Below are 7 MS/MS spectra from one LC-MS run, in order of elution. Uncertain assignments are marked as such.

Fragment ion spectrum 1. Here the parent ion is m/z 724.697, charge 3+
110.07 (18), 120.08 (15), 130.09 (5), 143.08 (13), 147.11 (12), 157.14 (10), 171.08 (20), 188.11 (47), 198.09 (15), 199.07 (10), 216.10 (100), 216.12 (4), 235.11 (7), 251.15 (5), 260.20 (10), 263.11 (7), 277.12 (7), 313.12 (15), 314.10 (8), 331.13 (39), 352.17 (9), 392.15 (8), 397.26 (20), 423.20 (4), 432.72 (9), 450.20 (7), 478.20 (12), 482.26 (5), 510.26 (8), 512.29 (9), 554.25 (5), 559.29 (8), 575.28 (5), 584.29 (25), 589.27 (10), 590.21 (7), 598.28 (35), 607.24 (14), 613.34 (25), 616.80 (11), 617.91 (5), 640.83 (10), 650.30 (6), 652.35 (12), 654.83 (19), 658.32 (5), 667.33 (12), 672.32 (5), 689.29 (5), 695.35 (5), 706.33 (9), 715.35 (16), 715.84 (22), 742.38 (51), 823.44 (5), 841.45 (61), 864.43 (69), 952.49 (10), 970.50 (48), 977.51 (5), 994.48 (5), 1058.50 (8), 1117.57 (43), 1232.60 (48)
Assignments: 652.35 is y6, 864.43 is y8, 432.72 is y8++, 977.51 is y9, 994.48 is y19++, 1058.50 is b11, 598.28 is b12++, 654.83 is b13++, 589.27 is b12-H2O++, 157.14 is a2, 110.07 is immonium H, 120.08 is immonium F
Best candidate: AINTGGRN[Deamidated]GESHLPDGSFSVR
Estimated confidence: 25%
Other candidates: AIN[Deamidated]TGGRNGESHLPDGSFSVR, 15%; another sequence or form, 60%
Localization is not certain.

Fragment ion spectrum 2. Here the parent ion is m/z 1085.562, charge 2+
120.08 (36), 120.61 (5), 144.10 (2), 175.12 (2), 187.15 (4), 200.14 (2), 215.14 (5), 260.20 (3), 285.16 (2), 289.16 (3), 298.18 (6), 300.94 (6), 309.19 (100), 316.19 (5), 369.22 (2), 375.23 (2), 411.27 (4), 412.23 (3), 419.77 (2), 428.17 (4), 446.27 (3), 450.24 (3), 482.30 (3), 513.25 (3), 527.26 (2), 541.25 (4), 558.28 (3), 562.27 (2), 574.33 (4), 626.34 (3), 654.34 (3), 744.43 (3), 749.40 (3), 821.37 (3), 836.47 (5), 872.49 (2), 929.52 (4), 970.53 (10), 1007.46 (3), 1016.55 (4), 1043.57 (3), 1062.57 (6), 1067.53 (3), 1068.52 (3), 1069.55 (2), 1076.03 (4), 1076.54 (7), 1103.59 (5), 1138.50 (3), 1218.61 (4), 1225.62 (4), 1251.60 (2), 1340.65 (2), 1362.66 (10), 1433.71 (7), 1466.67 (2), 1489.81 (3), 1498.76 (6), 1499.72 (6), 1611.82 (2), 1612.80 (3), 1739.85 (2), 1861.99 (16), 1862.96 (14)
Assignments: 412.23 is y3, 527.26 is y4, 626.34 is y5, 836.47 is y7, 1062.57 is y9, 1225.62 is y10, 1340.65 is y11, 1498.76 is y13, 1611.82 is y14, 285.16 is b3, 558.28 is b5, 428.17 is b4-NH3, 541.25 is b5-NH3, 654.34 is b6-NH3, 1739.85 is b16-H2O, 200.14 is a2, 1076.03 is parent-H2O++, 1076.54 is parent-NH3++
Best candidate: QVGC[Carbamidomethyl]IIGTDYPEPIVDHQK at M+1
Estimated confidence: 90%
Modifications: carbamidomethylation on C4

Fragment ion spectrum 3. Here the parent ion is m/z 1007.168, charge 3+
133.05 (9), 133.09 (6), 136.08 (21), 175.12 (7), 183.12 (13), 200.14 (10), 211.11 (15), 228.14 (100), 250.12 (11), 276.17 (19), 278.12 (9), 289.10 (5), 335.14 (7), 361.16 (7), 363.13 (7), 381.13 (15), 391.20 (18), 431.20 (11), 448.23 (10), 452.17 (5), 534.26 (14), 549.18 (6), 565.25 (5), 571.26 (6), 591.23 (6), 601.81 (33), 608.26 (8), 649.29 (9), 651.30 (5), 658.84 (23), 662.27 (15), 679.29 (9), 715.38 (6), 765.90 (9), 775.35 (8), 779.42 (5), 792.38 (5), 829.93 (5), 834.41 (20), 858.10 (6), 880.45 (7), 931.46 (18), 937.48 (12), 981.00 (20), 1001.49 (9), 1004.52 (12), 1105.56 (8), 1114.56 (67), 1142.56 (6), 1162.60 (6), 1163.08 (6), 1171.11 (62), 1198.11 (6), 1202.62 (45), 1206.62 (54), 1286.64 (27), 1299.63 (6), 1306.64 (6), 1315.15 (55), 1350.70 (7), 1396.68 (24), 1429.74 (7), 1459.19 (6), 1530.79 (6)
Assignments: 175.12 is y1, 276.17 is y2, 534.26 is y4, 649.29 is y5, 834.41 is y7, 1004.52 is y9, 1105.56 is y10, 1202.62 is y11, 601.81 is y11++, 658.84 is y12++, 1429.74 is y13, 715.38 is y13++, 1530.79 is y14, 765.90 is y14++, 829.93 is y15++, 880.45 is y16++, 937.48 is y17++, 981.00 is y18++, 1114.56 is y21++, 1171.11 is y22++, 1206.62 is y23++, 1286.64 is y24++, 1315.15 is y25++, 1396.68 is y26++, 931.46 is y26+++, 228.14 is b2, 391.20 is b3, 448.23 is b4, 608.26 is b5, 679.29 is b6, 792.38 is b7, 1299.63 is y12-NH3, 1162.60 is y22-NH3++, 1198.11 is y23-NH3++, 1306.64 is y25-NH3++, 211.11 is b2-NH3, 431.20 is b4-NH3, 591.23 is b5-NH3, 662.27 is b6-NH3, 775.35 is b7-NH3, 200.14 is a2, 651.30 is a6, 1001.49 is parent-NH3+++, 250.12 is int(NY-CO), 278.12 is int(NY), 289.10 is int(GC[Carbamidomethyl]A), 335.14 is int(NYG), 381.13 is int(YGC[Carbamidomethyl]), 452.17 is int(YGC[Carbamidomethyl]A), 133.05 is immonium C(cam), 136.08 is immonium Y
Best candidate: LNYGC[Carbamidomethyl]ALD[Dehydrated]GISNTQTINPTGLGKDEETR
Estimated confidence: 85%
Other candidates: another sequence or form, 15%
Modifications: carbamidomethylation on C5 and dehydration on D8

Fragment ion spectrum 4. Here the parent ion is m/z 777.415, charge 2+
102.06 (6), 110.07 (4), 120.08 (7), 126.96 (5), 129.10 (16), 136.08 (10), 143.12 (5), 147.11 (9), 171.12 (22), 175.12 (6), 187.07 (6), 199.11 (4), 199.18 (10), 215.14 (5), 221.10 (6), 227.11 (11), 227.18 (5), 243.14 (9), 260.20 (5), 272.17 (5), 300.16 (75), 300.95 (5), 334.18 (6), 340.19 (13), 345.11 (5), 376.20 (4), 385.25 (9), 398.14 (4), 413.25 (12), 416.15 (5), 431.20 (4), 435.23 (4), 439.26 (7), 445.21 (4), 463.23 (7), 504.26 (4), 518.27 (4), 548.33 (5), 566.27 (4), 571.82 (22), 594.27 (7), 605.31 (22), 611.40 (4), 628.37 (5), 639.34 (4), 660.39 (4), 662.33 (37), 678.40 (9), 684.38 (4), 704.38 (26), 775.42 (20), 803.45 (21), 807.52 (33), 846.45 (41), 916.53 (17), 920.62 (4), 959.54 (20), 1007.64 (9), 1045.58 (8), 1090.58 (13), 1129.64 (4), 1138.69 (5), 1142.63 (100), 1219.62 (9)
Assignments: 147.11 is y1, 260.20 is y2, 611.40 is y5, 807.52 is y7, 1007.64 is y9, 1138.69 is y10, 684.38 is y13++, 187.07 is b2, 416.15 is b5, 129.10 is y1-H2O, 398.14 is b5-H2O, 110.07 is immonium H
Best candidate: AN[Deamidated]GGDMSLPVTHLLK
Estimated confidence: 90%
Modifications: deamidation on N2
Source protein: Cyclic di-AMP binding protein CbpA (cbpA, A0A2R7ZVN0)

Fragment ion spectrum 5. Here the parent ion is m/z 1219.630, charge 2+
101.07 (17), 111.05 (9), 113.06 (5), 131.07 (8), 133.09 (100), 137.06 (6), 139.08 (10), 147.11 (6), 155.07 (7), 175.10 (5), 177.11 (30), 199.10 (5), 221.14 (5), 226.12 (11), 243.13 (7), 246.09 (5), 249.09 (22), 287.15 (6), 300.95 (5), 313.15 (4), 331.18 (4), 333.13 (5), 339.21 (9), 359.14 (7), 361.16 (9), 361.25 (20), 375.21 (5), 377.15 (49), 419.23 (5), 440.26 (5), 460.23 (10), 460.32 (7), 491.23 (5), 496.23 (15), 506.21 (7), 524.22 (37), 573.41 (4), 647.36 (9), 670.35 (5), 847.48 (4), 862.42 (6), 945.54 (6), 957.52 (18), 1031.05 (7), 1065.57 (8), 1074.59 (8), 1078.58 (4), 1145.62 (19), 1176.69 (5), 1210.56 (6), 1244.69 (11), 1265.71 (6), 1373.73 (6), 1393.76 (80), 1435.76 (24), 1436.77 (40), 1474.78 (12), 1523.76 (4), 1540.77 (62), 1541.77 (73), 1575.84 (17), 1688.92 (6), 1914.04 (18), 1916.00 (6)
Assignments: 147.11 is y1, 361.25 is y3, 460.32 is y4, 573.41 is y5, 945.54 is y8, 1074.59 is y9, 1145.62 is y10, 1244.69 is y11, 1373.73 is y12, 1474.78 is y13, 1575.84 is y14, 1688.92 is y15, 1914.04 is y17, 957.52 is y17++, 1031.05 is y18++, 249.09 is b2, 377.15 is b3, 524.22 is b4, 862.42 is b7, 313.15 is b3-CH4SO, 359.14 is b3-H2O, 460.23 is b4-CH4SO, 506.21 is b4-H2O, 496.23 is a4, 339.21 is int(PQL), 440.26 is int(PQLT), 670.35 is int(PQLTTE), 101.07 is immonium Q
Best candidate: M[Oxidation]TQFPQLTTEVAENEELVTLK at M+1
Estimated confidence: 99%
Modifications: oxidation on M1
Source protein: Peptidyl-prolyl cis-trans isomerase (CKN69_05290, A0A2R8A264)

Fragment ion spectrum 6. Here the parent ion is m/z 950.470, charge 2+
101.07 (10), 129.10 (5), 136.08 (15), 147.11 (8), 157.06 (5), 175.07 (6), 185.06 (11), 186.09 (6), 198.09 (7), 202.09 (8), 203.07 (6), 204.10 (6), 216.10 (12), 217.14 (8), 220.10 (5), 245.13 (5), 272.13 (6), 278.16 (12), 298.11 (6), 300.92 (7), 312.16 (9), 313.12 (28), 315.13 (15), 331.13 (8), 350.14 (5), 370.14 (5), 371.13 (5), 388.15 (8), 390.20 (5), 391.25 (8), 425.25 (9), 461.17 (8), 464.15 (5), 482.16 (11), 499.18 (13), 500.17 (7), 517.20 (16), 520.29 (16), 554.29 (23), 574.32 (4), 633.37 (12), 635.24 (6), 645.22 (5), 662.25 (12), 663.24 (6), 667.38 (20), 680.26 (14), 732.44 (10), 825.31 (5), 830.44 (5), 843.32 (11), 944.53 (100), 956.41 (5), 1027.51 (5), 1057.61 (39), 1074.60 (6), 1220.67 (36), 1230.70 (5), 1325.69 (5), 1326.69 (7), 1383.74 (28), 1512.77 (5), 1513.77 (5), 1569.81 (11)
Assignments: 147.11 is y1, 278.16 is y2, 520.29 is y4, 633.37 is y5, 732.44 is y6, 944.53 is y8, 1057.61 is y9, 1220.67 is y10, 1383.74 is y11, 1569.81 is y13, 203.07 is b2, 331.13 is b3, 388.15 is b4, 517.20 is b5, 680.26 is b6, 843.32 is b7, 956.41 is b8, 129.10 is y1-H2O, 185.06 is b2-H2O, 313.12 is b3-H2O, 370.14 is b4-H2O, 371.13 is b4-NH3, 499.18 is b5-H2O, 500.17 is b5-NH3, 662.25 is b6-H2O, 825.31 is b7-H2O, 175.07 is a2, 186.09 is int(QG), 198.09 is int(SQ-H2O), 216.10 is int(SQ), 217.14 is int(IM-CO), 245.13 is int(IM), 312.16 is int(PDV), 315.13 is int(QGE), 350.14 is int(GEY), 425.25 is int(LPDV), 554.29 is int(PDVIE), 667.38 is int(PDVIEI), 101.07 is immonium Q, 136.08 is immonium Y
Best candidate: N[Deamidated]SQGEYYLPDVIEIMK
Estimated confidence: 98%
Modifications: deamidation on N1
Source protein: Bifunctional protein GlmU (glmU, A0AAW8R9D3)

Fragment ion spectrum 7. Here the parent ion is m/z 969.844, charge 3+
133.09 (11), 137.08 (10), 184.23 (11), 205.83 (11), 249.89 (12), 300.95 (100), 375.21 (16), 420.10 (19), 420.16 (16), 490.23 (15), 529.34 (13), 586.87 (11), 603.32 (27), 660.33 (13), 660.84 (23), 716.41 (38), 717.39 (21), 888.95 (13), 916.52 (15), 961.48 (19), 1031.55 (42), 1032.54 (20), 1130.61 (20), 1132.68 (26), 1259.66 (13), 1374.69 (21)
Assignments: 375.21 is y3, 490.23 is y4, 603.32 is y5, 716.41 is y6, 916.52 is y8, 1031.55 is y9, 1130.61 is y10, 1259.66 is y11, 1374.69 is y12, 660.33 is b11++, 660.84 is b11++ isotope
Best candidate: EQM[Oxidation]VQRPLSYAIVDEVDSILIDEAR at M+2
Estimated confidence: 90%
Modifications: oxidation on M3
Source protein: Protein translocase subunit SecA (secA, A0A2R7ZY25)

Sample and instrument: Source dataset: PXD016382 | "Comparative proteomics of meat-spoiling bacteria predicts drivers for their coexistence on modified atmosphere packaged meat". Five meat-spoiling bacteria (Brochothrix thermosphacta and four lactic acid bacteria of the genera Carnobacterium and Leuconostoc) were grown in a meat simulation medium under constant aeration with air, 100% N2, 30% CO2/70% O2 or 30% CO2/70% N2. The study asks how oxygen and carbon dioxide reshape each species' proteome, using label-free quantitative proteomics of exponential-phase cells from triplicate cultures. The sample: material: bacterial cells; medium: meat simulation medium; time: exponential growth phase. The proteins underwent trypsin digestion. Spectra were recorded on Q Exactive HF-X using HCD fragmentation.